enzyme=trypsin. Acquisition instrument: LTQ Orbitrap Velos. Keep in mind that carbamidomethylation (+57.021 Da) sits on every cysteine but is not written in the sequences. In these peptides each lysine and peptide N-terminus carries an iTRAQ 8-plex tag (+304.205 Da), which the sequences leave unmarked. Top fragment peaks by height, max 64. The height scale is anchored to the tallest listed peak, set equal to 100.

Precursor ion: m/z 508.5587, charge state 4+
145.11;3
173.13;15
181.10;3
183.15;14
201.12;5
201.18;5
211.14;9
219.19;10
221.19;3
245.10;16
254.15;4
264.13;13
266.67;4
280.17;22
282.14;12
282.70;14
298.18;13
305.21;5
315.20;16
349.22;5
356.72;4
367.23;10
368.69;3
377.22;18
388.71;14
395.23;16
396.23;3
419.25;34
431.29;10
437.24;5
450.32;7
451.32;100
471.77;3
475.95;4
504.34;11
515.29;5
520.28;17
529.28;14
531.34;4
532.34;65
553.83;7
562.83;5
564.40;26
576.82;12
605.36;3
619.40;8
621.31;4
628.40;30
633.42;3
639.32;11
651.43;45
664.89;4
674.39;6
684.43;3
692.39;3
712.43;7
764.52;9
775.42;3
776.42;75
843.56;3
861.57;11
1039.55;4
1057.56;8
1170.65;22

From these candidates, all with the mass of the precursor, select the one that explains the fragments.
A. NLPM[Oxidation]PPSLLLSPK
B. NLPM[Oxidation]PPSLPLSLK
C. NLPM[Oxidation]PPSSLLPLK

B fits best. Totals of matched b and y ions: 10 for A, 14 for B and 9 for C.

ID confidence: confident
Ions assigned: 173.13 int SL-CO, 183.15 int LP-CO, 201.12 int SL, 211.14 int LP, 245.10 int PM[Oxidation], 264.13 int PPS-H2O, 280.17 int PSL-H2O, 282.14 int PPS, 282.70 y2++, 298.18 int PSL, 305.21 intact tag, 395.23 int PPSL, 419.25 b1+, 431.29 y5++, 451.32 y1+, 504.34 a2+, 531.34 y7++, 532.34 b2+, 564.40 y2+, 605.36 int PPSLPL, 619.40 y9-H2O++, 628.40 y9++, 633.42 y3-H2O+, 639.32 int PM[Oxidation]PPSL, 651.43 y3+, 712.43 b4-CH4SO+, 764.52 y4+, 776.42 b4+, 843.56 y5-H2O+, 861.57 y5+, 1039.55 b7-H2O+, 1057.56 b7+, 1170.65 b8+